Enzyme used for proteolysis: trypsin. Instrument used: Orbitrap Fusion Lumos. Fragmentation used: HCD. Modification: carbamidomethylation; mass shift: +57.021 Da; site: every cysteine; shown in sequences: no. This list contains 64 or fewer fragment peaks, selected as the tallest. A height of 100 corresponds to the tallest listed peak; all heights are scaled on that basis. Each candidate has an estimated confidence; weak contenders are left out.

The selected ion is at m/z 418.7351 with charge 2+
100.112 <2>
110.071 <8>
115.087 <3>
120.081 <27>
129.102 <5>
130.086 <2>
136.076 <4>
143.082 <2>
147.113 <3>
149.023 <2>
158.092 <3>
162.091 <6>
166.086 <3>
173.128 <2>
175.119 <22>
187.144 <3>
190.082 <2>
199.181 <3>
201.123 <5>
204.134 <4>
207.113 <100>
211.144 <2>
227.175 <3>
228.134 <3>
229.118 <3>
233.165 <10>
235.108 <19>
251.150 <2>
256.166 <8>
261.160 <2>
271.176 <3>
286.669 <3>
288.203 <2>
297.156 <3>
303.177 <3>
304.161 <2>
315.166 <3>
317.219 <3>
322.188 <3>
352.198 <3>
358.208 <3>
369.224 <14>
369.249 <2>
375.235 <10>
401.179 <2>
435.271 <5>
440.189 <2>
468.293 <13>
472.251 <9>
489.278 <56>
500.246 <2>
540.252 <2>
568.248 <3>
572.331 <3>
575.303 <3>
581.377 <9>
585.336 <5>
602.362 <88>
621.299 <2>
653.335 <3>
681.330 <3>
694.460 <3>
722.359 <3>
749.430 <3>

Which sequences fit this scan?
SFINSIR (firm, 99%)

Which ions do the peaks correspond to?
{"120.08": "imm(F)", "158.09": "y1-NH3", "173.13": "int SI-CO", "175.12": "y1", "201.12": "int SI", "207.11": "a2", "228.13": "int IN", "233.17": "int FI-CO", "235.11": "b2", "261.16": "int FI", "271.18": "y2-NH3", "288.20": "y2", "297.16": "int INS-H2O", "315.17": "int INS", "358.21": "y3-NH3", "375.24": "y3", "472.25": "y4-NH3", "489.28": "y4", "585.34": "y5-NH3", "602.36": "y5", "749.43": "y6"}